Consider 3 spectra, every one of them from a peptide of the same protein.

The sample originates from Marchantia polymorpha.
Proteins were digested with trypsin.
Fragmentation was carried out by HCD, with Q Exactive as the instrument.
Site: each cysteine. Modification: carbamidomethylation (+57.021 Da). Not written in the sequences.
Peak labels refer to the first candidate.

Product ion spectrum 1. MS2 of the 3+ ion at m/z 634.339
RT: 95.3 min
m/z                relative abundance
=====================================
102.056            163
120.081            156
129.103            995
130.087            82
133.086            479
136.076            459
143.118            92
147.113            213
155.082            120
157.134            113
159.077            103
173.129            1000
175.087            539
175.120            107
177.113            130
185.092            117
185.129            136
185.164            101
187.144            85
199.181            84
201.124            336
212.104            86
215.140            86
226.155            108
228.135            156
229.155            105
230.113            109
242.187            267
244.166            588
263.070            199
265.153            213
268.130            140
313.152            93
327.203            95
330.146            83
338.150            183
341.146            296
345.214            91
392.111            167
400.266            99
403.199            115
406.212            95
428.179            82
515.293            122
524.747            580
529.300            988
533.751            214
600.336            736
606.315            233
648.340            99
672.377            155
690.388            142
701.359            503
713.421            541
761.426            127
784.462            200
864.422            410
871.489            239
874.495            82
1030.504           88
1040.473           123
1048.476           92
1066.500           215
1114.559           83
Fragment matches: 147.113 (y1 +K), 244.166 (y2 +P), 345.214 (y3 +T), 529.300 (y5 +PS), 265.153 (y5++), 600.336 (y6 +A), 713.421 (y7 +L), 784.462 (y8 +A), 871.489 (y9 +S), 606.315 (y13++), 242.187 (b2 +LK), 690.388 (b6), 129.103 (y1-H2O), 130.087 (y1-NH3), 226.155 (y2-H2O), 327.203 (y3-H2O), 672.377 (b6-H2O), 212.104 (internal-PGG), 341.146 (internal-PGGE), 428.179 (internal-PGGES), 102.056 (immonium E), 136.076 (immonium Y)
First choice: LKTPSYPGGESALAPSTPK, probability 0.99

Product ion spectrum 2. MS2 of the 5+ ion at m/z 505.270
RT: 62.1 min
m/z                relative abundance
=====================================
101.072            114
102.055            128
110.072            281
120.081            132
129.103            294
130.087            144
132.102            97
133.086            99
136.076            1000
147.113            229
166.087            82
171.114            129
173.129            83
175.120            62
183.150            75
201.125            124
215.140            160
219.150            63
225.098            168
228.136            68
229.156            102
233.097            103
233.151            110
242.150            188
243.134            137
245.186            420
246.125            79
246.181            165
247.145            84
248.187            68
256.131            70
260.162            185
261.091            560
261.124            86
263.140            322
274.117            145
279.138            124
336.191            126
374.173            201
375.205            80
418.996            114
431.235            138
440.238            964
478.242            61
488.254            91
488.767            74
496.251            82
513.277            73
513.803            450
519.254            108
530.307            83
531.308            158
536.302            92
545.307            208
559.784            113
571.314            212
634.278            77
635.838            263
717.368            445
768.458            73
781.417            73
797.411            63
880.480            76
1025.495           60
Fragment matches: 147.113 (y1 +K), 246.181 (y2 +V), 513.803 (y9++), 571.314 (y10++ +D), 635.838 (y11++ +E), 717.368 (y12++ +Y), 225.098 (b2 +HS), 496.251 (b5 +ISA), 440.238 (b9++), 488.767 (b10++ +P), 545.307 (b11++ +L), 129.103 (y1-H2O), 130.087 (y1-NH3), 229.156 (y2-NH3), 478.242 (b5-H2O), 431.235 (b9-H2O++), 536.302 (b11-H2O++), 173.129 (internal-SI-CO), 201.125 (internal-SI), 256.131 (internal-PSA), 102.055 (immonium E), 110.072 (immonium H), 136.076 (immonium Y)
First choice: HSISAKPSAPLYEDPERGDLLVK, probability 0.99

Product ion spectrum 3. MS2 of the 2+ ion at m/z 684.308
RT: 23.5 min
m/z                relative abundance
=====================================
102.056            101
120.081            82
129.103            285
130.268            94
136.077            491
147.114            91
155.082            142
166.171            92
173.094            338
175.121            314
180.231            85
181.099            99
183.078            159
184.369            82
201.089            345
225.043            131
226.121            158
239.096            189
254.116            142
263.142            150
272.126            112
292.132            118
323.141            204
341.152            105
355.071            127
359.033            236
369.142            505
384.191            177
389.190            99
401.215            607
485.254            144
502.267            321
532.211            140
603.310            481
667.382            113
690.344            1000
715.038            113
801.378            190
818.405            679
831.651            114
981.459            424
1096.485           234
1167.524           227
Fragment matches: 175.121 (y1 +R), 401.215 (y3 +PE), 502.267 (y4 +T), 603.310 (y5 +T), 690.344 (y6 +S), 818.405 (y7 +Q), 981.459 (y8 +Y), 1096.485 (y9 +D), 1167.524 (y10 +A), 201.089 (b2 +EA), 272.126 (b3 +A), 384.191 (y3-NH3), 801.378 (y7-NH3), 183.078 (b2-H2O), 254.116 (b3-H2O), 369.142 (b4-H2O), 532.211 (b5-H2O), 102.056 (a1), 173.094 (a2), 292.132 (internal-YQ), 136.077 (immonium Y)
First choice: EAADYQSTTPER, probability 0.99

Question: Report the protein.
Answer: LysM domain-containing protein (AXG93_4448s1050, A0A176VD03).